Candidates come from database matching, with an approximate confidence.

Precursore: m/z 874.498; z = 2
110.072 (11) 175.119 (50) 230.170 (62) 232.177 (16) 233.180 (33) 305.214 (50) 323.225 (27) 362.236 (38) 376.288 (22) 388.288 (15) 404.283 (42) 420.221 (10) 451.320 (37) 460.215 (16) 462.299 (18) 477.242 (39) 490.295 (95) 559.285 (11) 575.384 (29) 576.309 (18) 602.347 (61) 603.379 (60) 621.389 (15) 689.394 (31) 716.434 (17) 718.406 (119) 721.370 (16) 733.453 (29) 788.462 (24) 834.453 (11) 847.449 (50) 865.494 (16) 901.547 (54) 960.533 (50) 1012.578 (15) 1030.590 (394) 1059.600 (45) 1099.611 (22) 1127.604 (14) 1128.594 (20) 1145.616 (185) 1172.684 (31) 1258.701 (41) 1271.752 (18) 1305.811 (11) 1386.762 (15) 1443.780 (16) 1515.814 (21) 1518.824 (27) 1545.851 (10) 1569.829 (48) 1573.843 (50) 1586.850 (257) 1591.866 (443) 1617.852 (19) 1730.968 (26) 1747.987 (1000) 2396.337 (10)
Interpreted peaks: 175.119 -> y1 +R | 420.221 -> y4 +GST | 477.242 -> y5 +G | 576.309 -> y6 +V | 689.394 -> y7 +L | 788.462 -> y8 +V | 901.547 -> y9 +I | 1030.590 -> y10 +E | 1145.616 -> y11 +N(+0.98) | 1258.701 -> y12 +I | 1386.762 -> y13 +Q | 362.236 -> b1 +(+304.21)-G | 490.295 -> b2 +Q | 603.379 -> b3 +I | 718.406 -> b4 +N(+0.98) | 847.449 -> b5 +E | 960.533 -> b6 +I | 1059.600 -> b7 +V | 1172.684 -> b8 +L | 1271.752 -> b9 +V | 460.215 -> y5-NH3 | 559.285 -> y6-NH3 | 1012.578 -> y10-H2O | 1127.604 -> y11-H2O | 1128.594 -> y11-NH3 | 462.299 -> a2 | 575.384 -> a3 | 865.494 -> precursor-H2O^2 | 1747.987 -> precursor | 305.214 -> whole tag
Peptide candidates: {"(+304.21)-GQIN(+0.98)EIVLVGGSTR": "99%"}
Modifications: a TMTpro tag on the N-terminus and deamidation on N4
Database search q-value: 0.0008
Source protein: Heat shock-related 70 kDa protein 2 (HSPA2, A0A9F2WGJ4)
Organism: Python bivittatus

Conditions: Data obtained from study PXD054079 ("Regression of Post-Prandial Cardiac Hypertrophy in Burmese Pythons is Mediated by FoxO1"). Species: Python bivittatus. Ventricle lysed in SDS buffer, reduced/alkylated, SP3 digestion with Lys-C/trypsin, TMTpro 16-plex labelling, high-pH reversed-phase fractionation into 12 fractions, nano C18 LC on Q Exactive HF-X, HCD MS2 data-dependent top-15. Enzymatic digestion was performed using trypsin. What were the spectra measured on? Q Exactive HF-X. Fragment m/z values are singly charged equivalents where a charge could be assigned, and as recorded otherwise.